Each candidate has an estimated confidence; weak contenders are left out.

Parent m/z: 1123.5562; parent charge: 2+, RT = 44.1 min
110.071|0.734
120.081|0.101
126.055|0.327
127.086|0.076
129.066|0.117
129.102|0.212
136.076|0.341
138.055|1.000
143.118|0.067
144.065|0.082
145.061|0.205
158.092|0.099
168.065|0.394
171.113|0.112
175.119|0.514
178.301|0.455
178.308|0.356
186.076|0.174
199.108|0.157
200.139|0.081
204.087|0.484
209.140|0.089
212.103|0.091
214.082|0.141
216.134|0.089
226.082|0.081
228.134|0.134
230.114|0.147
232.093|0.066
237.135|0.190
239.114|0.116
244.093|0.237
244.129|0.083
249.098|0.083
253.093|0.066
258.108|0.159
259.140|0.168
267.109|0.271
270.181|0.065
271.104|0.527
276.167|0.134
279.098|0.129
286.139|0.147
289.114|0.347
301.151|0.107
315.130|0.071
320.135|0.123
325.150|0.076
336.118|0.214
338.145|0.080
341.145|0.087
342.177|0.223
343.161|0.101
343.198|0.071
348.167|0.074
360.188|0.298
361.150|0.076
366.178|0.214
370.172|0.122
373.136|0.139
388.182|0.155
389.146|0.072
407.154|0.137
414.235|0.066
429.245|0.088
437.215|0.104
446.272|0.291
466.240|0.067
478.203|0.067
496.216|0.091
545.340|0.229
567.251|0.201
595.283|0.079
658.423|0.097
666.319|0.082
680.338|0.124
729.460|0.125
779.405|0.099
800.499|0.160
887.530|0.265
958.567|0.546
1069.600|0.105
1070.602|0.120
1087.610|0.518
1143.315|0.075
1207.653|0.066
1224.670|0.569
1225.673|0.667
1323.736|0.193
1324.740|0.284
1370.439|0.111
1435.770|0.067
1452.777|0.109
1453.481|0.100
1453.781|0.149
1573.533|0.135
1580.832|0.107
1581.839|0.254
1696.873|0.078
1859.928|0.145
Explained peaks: y1 (175.119), y2 (276.167), y4 (446.272), y5 (545.340), y6 (658.423), y7 (729.460), y8 (800.499), y9 (887.530), y10 (958.567), y11 (1087.610), y12 (1224.670), y13 (1323.736), y14 (1452.777), y16 (1580.832), b2 (145.061), b3 (232.093), b4 (289.114), b5 (388.182), y1-NH3 (158.092), y2-NH3 (259.140), y4-NH3 (429.245), y11-H2O (1069.600), y12-NH3 (1207.653), b3-H2O (214.082), b4-H2O (271.104), b5-H2O (370.172), a5 (360.188), ASA-H2O internal (212.103), ASA internal (230.114), DGA internal (244.093), SGV internal (244.129), GAE internal (258.108), LVG internal (270.181), GSGV internal (301.151), HEA-H2O internal (320.135), YDG internal (336.118), HEA internal (338.145), SAAL internal (343.198), EVH-H2O internal (348.167), EVH internal (366.178), DGAE internal (373.136), YDGA internal (407.154), AEVH internal (437.215), imm(H) (110.071), imm(Y) (136.076), y11-H2O 13C (1070.602), y12 13C (1225.673), y13 13C (1324.740), y14 13C (1453.781)
Candidate: SGSGVYDGAEVHEASAALVGLTR
Reliability: 99%
Formula: C95H152N28O35
Precursor error: +0.2 ppm
Intensity explained: 57%
Cleavages seen: 18 of 22
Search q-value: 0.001
Protein: Uncharacterized protein (O3P69_000074, A0AAW0UU91)
Residues: 33-55
Taxon: Scylla paramamosain

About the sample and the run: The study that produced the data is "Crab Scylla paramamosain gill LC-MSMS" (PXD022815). Species of origin: Scylla paramamosain. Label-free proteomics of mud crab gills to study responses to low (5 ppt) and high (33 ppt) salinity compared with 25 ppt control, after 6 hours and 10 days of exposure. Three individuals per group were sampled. Protein cleavage by trypsin. Tandem mass spectra were obtained on Orbitrap Fusion Lumos by means of HCD fragmentation.